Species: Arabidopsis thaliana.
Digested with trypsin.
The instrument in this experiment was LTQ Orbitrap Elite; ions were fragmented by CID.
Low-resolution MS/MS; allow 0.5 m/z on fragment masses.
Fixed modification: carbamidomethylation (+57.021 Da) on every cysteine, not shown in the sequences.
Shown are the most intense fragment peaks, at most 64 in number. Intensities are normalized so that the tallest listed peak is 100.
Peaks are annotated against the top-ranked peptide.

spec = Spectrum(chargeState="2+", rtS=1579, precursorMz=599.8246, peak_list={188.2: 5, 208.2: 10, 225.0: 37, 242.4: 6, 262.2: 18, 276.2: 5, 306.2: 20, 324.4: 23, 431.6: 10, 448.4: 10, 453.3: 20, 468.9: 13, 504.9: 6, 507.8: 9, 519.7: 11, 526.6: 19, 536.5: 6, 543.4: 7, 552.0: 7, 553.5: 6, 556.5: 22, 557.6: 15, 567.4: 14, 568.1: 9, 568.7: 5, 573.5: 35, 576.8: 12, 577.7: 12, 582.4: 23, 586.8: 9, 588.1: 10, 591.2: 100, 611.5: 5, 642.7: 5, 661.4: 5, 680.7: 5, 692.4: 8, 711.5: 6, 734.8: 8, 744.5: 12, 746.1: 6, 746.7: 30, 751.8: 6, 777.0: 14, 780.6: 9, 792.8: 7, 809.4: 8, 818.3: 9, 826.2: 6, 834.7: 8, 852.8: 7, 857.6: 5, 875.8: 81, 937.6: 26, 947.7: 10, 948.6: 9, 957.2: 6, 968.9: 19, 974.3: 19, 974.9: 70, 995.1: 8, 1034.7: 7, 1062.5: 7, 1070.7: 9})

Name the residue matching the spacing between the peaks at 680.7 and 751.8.
The spacing comes out at 71.1. That corresponds to alanine (A), residue mass 71.0.

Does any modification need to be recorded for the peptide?
No reportable modification.

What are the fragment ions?
225.0 b2
306.2 b3-H2O
324.4 b3
431.6 y4-NH3
448.4 y4
453.3 b4
519.7 y5
556.5 y10²⁺
567.4 b5
591.2 parent-H2O²⁺
680.7 b6
746.7 y7
751.8 b7
834.7 b8-H2O
852.8 b8
857.6 y8-H2O
875.8 y8
947.7 b9-H2O
974.9 y9
1034.7 b10-H2O

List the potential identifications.
#1 SHVENLATLSK [0.99]

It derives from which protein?
Ubiquitin-like modifier-activating enzyme 5 (At1g05350, O23034), residues 30 to 40 (other genes whose proteins hold it: 3).